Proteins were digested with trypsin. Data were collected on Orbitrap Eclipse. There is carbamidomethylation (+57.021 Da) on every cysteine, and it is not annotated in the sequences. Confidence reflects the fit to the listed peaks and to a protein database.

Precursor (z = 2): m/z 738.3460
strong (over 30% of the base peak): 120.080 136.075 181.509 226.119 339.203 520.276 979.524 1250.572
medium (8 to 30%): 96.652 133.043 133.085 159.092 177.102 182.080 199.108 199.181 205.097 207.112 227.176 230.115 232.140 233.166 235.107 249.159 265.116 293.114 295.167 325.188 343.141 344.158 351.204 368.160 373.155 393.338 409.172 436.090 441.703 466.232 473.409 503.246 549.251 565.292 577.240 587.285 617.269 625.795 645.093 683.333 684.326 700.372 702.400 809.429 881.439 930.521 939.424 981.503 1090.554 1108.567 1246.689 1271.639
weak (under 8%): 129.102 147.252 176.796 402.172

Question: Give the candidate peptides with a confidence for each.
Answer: AYSSWPTYPQLY - 0.99

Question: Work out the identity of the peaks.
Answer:
136.075	Y immonium
159.092	W immonium
182.080	y1
207.112	a2
235.107	b2
295.167	y2
339.203	int. PQL
409.172	b4
503.246	y4-17
520.276	y4
577.240	b5-18
587.285	int. PTYPQ
683.333	y5
881.439	y7

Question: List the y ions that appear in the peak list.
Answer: y1, y2, y4, y5 and y7.

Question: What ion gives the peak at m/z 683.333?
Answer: The signal at m/z 683.333 is annotated y5: the last 5 residues (YPQLY), charge 1+.

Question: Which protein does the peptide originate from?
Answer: Glutaredoxin-3 (GLRX3, O76003), residues 193 to 204.

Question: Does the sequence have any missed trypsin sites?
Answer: Count: 0.